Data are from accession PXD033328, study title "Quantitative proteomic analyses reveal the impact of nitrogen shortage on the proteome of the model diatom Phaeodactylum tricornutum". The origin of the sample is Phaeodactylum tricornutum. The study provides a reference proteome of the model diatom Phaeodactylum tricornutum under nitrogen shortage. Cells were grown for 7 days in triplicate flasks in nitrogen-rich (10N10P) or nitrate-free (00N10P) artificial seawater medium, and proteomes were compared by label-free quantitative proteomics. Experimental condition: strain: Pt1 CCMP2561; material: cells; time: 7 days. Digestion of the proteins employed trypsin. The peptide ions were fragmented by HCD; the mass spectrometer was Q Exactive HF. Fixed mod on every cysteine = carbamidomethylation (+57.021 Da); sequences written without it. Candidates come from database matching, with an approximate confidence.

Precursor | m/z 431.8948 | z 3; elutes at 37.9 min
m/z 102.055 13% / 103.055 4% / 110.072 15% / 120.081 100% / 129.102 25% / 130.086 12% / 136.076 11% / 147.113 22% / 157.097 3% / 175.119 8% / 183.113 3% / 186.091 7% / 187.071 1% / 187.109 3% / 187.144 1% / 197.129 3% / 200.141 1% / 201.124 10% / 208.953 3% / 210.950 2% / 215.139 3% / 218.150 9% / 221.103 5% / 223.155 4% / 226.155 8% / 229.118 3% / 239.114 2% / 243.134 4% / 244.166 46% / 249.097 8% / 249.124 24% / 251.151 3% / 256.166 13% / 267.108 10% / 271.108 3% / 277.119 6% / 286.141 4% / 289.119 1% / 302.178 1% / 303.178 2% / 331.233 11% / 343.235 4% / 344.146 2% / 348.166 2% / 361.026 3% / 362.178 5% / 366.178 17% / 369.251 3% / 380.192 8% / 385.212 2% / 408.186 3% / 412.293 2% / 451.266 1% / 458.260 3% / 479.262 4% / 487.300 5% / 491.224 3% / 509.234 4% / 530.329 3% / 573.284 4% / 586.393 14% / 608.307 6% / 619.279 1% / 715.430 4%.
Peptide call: VEHLELDDVPK (99%)
Elemental formula: C57H92N14O20
Calculated monoisotopic mass: 1292.6612 Da
Share of listed intensity explained: 40%
Protein match: Uncharacterized protein (PTTT1_LOCUS21643, A0A8J9TC87)
Residues: 180-190
Taxon: Phaeodactylum tricornutum
Precursor neutral mass: 1292.663 Da
Fragment annotation:
m/z 102.055 13% imm E / 103.055 4% ? / 110.072 15% imm H / 120.081 100% ? / 129.102 25% y1-H2O+ / 130.086 12% y1-NH3+ / 136.076 11% ? / 147.113 22% y1+ / 157.097 3% ? / 175.119 8% ? / 183.113 3% ? / 186.091 7% ? / 187.071 1% ? / 187.109 3% ? / 187.144 1% ? / 197.129 3% ? / 200.141 1% ? / 201.124 10% a2+ / 208.953 3% ? / 210.950 2% ? / 215.139 3% ? / 218.150 9% ? / 221.103 5% ? / 223.155 4% ? / 226.155 8% y2-H2O+ / 229.118 3% b2+ / 239.114 2% ? / 243.134 4% ? / 244.166 46% y2+ / 249.097 8% ? / 249.124 24% ? / 251.151 3% ? / 256.166 13% ? / 267.108 10% ? / 271.108 3% ? / 277.119 6% ? / 286.141 4% ? / 289.119 1% ? / 302.178 1% ? / 303.178 2% ? / 331.233 11% ? / 343.235 4% y3+ / 344.146 2% int(LDD) / 348.166 2% b3-H2O+ / 361.026 3% ? / 362.178 5% ? / 366.178 17% b3+ / 369.251 3% ? / 380.192 8% int(EHL) / 385.212 2% ? / 408.186 3% ? / 412.293 2% ? / 451.266 1% a4+ / 458.260 3% y4+ / 479.262 4% b4+ / 487.300 5% ? / 491.224 3% ? / 509.234 4% int(EHLE) / 530.329 3% ? / 573.284 4% y5+ / 586.393 14% ? / 608.307 6% b5+ / 619.279 1% ? / 715.430 4% ?.